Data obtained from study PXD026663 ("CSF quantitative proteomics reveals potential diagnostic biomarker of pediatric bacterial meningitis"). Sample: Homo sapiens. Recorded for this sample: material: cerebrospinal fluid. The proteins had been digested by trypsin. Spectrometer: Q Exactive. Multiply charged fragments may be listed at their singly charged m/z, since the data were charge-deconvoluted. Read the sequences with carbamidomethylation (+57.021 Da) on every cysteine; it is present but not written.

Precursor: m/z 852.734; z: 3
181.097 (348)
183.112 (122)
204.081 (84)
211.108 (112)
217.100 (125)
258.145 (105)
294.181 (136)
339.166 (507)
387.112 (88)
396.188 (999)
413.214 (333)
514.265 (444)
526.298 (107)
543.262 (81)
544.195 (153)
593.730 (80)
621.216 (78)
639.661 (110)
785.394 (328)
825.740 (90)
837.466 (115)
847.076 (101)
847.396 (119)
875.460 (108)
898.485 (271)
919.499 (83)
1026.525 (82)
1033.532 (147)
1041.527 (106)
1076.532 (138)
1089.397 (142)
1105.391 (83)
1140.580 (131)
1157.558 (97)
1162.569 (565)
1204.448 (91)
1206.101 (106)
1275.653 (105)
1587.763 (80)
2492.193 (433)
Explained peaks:
m/z 413.214: y3+
m/z 526.298: y4+
m/z 785.394: y6+
m/z 898.485: y7+
m/z 1026.525: y8+
m/z 1140.580: y9+
m/z 1076.532: y18++
m/z 1105.391: b9+
m/z 1204.448: b10+
m/z 258.145: y2-H2O+
m/z 396.188: y3-NH3+
m/z 181.097: b2-CH4SO+
m/z 387.112: b3-H2O+
m/z 217.100: a2+
Sequence: M(ox)PCAEDYLSVVLNQLCVLHEK plus a sodium ion in place of a proton (+21.982 Da), site not determined
ID confidence: 0.35
Also possible: MP(ox)CAEDYLSVVLNQLCVLHEK with a sodium ion in place of a proton (+21.982 Da) (unlocalised) (0.05)
The site of the modification is ambiguous.
Measured neutral mass: 2555.180 Da